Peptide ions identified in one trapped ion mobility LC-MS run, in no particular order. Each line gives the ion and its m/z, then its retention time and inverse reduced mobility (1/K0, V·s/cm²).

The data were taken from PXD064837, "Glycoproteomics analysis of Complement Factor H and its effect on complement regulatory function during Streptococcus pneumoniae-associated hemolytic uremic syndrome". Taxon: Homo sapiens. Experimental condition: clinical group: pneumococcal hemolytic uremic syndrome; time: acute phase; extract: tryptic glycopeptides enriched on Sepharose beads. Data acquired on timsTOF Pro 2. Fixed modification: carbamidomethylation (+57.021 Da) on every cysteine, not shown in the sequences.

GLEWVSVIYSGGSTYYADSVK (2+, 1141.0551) RT 18.6 min; 1/K0 = 1.230